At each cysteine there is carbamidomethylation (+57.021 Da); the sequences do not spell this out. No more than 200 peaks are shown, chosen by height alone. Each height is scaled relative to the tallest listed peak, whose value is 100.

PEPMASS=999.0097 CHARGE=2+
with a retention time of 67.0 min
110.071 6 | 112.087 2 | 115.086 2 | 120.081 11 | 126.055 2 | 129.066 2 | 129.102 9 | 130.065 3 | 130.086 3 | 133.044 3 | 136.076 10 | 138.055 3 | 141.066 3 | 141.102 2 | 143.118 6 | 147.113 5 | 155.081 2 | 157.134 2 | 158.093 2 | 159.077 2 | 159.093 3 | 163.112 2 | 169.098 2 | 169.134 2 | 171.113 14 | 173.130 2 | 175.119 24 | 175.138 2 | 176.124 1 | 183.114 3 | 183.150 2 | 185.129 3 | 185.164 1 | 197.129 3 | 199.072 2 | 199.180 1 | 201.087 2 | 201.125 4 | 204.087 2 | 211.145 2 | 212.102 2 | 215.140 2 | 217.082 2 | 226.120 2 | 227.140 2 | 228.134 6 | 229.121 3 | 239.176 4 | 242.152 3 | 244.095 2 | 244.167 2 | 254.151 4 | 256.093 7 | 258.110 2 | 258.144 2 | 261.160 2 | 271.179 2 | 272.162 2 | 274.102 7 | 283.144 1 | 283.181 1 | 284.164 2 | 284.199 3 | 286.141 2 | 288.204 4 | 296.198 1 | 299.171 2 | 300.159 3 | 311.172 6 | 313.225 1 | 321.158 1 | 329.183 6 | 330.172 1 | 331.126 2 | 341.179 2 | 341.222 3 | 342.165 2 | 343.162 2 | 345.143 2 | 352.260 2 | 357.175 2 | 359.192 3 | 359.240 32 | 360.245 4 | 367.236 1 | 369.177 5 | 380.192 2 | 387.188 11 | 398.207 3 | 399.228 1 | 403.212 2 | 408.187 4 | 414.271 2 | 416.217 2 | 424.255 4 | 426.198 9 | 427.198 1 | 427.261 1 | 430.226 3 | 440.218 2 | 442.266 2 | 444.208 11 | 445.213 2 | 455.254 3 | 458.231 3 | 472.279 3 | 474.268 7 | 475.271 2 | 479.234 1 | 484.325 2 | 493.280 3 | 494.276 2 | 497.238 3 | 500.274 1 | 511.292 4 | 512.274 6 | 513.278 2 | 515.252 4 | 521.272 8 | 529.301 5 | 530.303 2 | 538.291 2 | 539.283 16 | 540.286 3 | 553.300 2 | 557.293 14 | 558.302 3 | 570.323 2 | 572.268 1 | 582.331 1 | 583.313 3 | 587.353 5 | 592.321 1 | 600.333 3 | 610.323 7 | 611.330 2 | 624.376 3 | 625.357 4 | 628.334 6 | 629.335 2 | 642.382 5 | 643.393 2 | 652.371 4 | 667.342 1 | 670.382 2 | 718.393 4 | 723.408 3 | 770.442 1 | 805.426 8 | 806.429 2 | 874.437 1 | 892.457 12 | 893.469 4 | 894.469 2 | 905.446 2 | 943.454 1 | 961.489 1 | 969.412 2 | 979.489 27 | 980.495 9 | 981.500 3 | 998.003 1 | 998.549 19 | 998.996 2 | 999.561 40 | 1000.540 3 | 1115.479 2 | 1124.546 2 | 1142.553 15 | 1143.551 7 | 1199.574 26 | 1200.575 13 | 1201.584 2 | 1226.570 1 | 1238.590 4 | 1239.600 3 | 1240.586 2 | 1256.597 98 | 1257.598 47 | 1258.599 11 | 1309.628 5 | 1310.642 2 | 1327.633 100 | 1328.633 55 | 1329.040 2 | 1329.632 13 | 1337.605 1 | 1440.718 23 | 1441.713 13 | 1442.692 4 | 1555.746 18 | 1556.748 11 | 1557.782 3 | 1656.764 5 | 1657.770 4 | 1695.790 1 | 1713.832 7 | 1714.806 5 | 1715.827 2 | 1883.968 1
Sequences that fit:
* IGLGTDIAGGYSSSMLDAIR, 0.99
Mods: none; Formula: C85H141N23O30S; Error: +5.7 ppm; Explained intensity: 68%
Peak labels: {"112.087": "R-NH3 immonium", "129.066": "int(AG)", "136.076": "Y immonium", "141.066": "int(GT-H2O)", "143.118": "a2", "157.134": "int(IA-CO)", "158.093": "y1-NH3", "159.077": "int(GT)", "171.113": "b2", "175.119": "y1", "176.124": "y1 isotope", "185.129": "int(IA)", "199.072": "int(TD-H2O)", "201.125": "int(DI-CO)", "217.082": "int(TD)", "228.134": "int(GLG)", "229.121": "int(DI)", "242.152": "int(IAG)", "254.151": "int(LGT-H2O)", "256.093": "int(GTD-H2O)", "271.179": "y2-NH3", "272.162": "int(LGT)", "274.102": "int(GTD)", "284.199": "b3", "288.204": "y2", "299.171": "int(IAGG)", "300.159": "int(DIA)", "313.225": "a4", "329.183": "int(GLGT)", "341.222": "b4", "357.175": "int(DIAG)", "359.240": "y3", "360.245": "y3 isotope", "387.188": "int(LGTD)", "414.271": "a5", "424.255": "b5-H2O", "442.266": "b5", "474.268": "y4", "475.271": "y4 isotope", "529.301": "a6", "530.303": "a6 isotope", "539.283": "b6-H2O", "540.286": "b6-H2O isotope", "557.293": "b6", "558.302": "b6 isotope", "570.323": "y5-NH3", "587.353": "y5", "642.382": "a7", "652.371": "b7-H2O", "670.382": "b7", "718.393": "y6", "723.408": "b8-H2O", "805.426": "y7", "806.429": "y7 isotope", "892.457": "y8", "905.446": "y18-NH3 2+", "979.489": "y9", "980.495": "y9 isotope", "981.500": "y9 2nd isotope", "1124.546": "y10-H2O", "1142.553": "y10", "1143.551": "y10 isotope", "1199.574": "y11", "1200.575": "y11 isotope", "1201.584": "y11 2nd isotope", "1238.590": "y12-H2O", "1239.600": "y12-H2O isotope", "1256.597": "y12", "1257.598": "y12 isotope", "1258.599": "y12 2nd isotope", "1309.628": "y13-H2O", "1310.642": "y13-H2O isotope", "1327.633": "y13", "1328.633": "y13 isotope", "1329.632": "y13 2nd isotope", "1440.718": "y14", "1441.713": "y14 isotope", "1555.746": "y15", "1556.748": "y15 isotope", "1695.790": "y17-H2O"}

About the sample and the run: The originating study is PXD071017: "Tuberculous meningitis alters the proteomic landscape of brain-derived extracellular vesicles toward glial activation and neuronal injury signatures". The origin of the sample is Oryctolagus cuniculus. Recorded for this sample: material: brain-derived extracellular vesicles. The sample was digested using trypsin. These spectra were measured on Orbitrap Exploris 240.